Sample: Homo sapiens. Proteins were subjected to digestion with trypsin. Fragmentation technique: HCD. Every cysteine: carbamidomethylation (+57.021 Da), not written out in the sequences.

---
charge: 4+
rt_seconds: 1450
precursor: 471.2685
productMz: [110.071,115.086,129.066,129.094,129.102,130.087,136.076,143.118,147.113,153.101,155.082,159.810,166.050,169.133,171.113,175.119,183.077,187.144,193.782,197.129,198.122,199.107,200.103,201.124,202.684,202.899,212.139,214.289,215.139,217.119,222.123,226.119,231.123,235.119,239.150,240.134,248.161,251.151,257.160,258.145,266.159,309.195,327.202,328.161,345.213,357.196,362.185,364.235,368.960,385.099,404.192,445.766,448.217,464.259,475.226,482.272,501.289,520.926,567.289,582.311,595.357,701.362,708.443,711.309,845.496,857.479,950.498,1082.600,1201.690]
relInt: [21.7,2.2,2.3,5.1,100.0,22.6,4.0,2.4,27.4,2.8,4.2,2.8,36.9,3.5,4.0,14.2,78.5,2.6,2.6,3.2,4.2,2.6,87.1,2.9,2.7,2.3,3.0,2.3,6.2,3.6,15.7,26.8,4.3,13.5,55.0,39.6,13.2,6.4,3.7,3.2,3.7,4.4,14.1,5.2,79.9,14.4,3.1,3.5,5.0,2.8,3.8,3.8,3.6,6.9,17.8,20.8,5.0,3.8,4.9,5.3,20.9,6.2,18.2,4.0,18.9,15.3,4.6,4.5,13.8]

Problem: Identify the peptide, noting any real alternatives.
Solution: AQQKPQPMKHLLHPTK [very strong]

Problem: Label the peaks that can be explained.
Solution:
  110.071 imm. H
  129.102 y1-H2O+
  130.087 y1-NH3+
  147.113 y1+
  171.113 PT-CO internal
  183.077 b2-NH3+
  198.122 PQ-CO internal
  199.107 PT internal
  200.103 b2+
  226.119 PQ internal
  235.119 HP internal
  248.161 y2+
  251.151 HL internal
  257.160 QK internal
  266.159 KH internal
  327.202 y3-H2O+
  328.161 b3+
  345.213 y3+
  357.196 PMK internal
  364.235 HLL internal
  464.259 y4-H2O+
  482.272 y4+
  501.289 HLLH internal
  582.311 PQPMK internal
  595.357 y5+
  708.443 y6+
  845.496 y7+
  1201.690 y10+

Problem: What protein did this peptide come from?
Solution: Outer dynein arm-docking complex subunit 4 (ODAD4, Q96NG3), residues 157 to 172.

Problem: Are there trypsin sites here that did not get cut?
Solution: It contains 1, located after K9.